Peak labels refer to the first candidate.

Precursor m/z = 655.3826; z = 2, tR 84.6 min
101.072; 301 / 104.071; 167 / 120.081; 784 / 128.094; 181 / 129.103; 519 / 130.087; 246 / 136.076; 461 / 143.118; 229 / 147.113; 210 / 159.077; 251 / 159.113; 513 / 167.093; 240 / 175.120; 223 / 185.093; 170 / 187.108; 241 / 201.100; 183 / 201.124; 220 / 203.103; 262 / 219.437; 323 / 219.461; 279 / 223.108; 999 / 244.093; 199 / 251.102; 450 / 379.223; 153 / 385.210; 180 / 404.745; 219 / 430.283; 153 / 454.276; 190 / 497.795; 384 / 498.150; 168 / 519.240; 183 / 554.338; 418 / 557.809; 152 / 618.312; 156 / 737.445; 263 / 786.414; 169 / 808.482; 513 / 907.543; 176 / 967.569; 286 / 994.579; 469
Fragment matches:
* 175.120 = y1 +R
* 430.283 = y4 +LAA
* 737.445 = y6 +H(+57.02)L
* 808.482 = y7 +A
* 404.745 = y7 2+
* 907.543 = y8 +V
* 454.276 = y8 2+
* 994.579 = y9 +S
* 497.795 = y9 2+
* 554.338 = y10 2+ +I
* 203.103 = b2 +TT
* 185.093 = b2-H2O
* 385.210 = b4-H2O
Candidate peptides:
1) TTISVAH(+57.02)LLAAR - 75%
2) something unlisted - 25%

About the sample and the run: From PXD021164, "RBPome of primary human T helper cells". Organism(s): Homo sapiens. Digested with trypsin. MS2 spectra: HCD, acquired on Q Exactive HF.